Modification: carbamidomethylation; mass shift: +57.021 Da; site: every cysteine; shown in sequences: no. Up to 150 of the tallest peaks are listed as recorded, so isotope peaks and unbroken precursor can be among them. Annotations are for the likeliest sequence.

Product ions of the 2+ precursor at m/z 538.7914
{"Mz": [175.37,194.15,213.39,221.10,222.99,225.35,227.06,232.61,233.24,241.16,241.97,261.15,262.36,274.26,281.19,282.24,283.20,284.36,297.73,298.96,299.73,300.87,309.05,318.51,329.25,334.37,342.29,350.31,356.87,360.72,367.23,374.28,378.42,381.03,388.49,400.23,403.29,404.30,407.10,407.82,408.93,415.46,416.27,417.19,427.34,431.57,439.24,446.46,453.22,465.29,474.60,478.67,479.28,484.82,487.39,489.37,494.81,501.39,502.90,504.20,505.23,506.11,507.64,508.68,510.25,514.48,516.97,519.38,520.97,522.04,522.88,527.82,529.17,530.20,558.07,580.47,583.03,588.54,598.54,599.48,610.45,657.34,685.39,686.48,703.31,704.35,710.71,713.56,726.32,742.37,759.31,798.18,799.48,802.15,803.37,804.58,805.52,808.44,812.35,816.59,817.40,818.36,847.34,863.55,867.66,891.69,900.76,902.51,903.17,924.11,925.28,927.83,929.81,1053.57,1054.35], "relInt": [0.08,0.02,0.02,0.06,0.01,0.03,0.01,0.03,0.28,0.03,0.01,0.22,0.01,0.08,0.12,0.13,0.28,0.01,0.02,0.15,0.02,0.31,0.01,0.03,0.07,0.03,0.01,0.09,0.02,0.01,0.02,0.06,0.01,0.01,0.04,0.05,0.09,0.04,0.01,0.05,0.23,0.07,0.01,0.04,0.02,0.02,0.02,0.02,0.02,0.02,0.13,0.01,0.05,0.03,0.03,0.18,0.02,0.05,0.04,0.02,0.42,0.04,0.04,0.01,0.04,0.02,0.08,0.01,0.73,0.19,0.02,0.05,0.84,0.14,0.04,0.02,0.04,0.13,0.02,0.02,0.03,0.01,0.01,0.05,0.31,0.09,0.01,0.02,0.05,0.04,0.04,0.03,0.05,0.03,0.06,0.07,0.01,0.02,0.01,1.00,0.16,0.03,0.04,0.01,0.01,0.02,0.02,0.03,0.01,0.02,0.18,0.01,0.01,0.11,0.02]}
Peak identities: [(175.37, "y1"), (274.26, "y2"), (403.29, "y3"), (588.54, "y5"), (703.31, "y6"), (816.59, "y7"), (408.93, "y7(2+)"), (261.15, "b2"), (374.28, "b3"), (489.37, "b4"), (803.37, "b7"), (902.51, "b8"), (799.48, "y7-17"), (233.24, "a2"), (704.35, "y6 isotope"), (817.40, "y7 isotope")]
What it could be: {"FLIDGQEVR": 0.99}
Elemental formula: C48H77N13O15 | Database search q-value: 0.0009 | Protein match: Glycoside hydrolase family 16 protein (M408DRAFT_114310, A0A0C2XKC0) | Location: 199-207 | Organism: Serendipita vermifera | Neutral mass: 1075.568 Da

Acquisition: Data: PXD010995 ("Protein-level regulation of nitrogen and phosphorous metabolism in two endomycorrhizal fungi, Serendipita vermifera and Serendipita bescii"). This sample is of Serendipita vermifera MAFF 305830 origin. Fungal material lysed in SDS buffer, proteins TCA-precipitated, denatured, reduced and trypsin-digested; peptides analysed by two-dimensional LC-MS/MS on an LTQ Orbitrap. The sample: method: 2D LC-MS/MS, LTQ Orbitrap. The proteins had been digested by trypsin. Fragment masses are of low resolution, good to about 0.5 m/z.